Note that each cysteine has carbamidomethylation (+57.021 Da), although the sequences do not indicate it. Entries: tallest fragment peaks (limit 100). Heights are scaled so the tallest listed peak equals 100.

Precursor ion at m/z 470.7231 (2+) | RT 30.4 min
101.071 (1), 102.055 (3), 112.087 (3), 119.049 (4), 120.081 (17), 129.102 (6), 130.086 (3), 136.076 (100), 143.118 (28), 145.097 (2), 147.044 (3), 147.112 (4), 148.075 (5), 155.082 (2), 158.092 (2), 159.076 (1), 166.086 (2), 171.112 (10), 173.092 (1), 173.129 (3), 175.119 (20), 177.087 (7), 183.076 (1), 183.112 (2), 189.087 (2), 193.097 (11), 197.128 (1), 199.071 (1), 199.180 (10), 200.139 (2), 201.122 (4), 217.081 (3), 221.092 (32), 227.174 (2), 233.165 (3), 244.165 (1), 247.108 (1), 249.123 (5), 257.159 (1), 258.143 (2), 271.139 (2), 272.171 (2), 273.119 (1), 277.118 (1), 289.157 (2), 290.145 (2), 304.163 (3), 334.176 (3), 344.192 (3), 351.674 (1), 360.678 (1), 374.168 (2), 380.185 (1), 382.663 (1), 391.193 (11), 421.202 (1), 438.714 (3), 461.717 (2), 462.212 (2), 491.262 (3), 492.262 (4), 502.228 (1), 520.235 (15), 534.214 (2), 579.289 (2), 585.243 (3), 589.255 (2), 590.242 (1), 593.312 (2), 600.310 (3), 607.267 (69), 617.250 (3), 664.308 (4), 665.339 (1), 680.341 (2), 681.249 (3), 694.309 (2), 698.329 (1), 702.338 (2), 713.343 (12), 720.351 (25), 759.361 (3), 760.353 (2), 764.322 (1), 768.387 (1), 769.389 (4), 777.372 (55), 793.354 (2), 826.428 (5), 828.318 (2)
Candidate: YGLSETDR - near certain, 99%
Modifications: none
Chemical formula: C39H61N11O16
Precursor error: +2.0 ppm
Explained intensity: 72%
Order not shown by the fragments: none
Peak identities:
m/z 102.055: E immonium
m/z 112.087: R-NH3 immonium
m/z 136.076: Y immonium
m/z 143.118: internal-GL-CO
m/z 158.092: y1-NH3
m/z 171.112: internal-GL
m/z 173.129: internal-LS-CO
m/z 175.119: y1
m/z 183.112: internal-LS-H2O
m/z 189.087: internal-SE-CO
m/z 193.097: a2
m/z 199.071: internal-SE-H2O
m/z 201.122: internal-LS
m/z 217.081: internal-SE
m/z 221.092: b2
m/z 258.143: internal-GLS
m/z 273.119: y2-NH3
m/z 290.145: y2
m/z 334.176: b3
m/z 351.674: y6-H2O++
m/z 360.678: y6++
m/z 374.168: y3-NH3
m/z 380.185: y7-H2O++
m/z 391.193: y3
m/z 461.717: parent-H2O++
m/z 462.212: parent-NH3++
m/z 502.228: y4-H2O
m/z 520.235: y4
m/z 589.255: y5-H2O
m/z 590.242: y5-NH3
m/z 607.267: y5
m/z 702.338: y6-H2O
m/z 720.351: y6
m/z 759.361: y7-H2O
m/z 760.353: y7-NH3
m/z 777.372: y7

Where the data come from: The sample derives from Marchantia polymorpha. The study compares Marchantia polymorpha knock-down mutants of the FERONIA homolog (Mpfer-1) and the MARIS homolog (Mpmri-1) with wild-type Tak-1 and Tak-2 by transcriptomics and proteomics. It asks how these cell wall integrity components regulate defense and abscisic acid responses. Sample details: run type: fraction series; material: thallus with rhizoids; pooled conditions: Tak-1, Tak-2, Mpfer-1, Mpmri-1; extract: strong cation exchange fractionation; fraction: SCX fraction 5. Proteolysis was carried out with trypsin. The spectra come from Q Exactive Plus, and fragmentation was by HCD.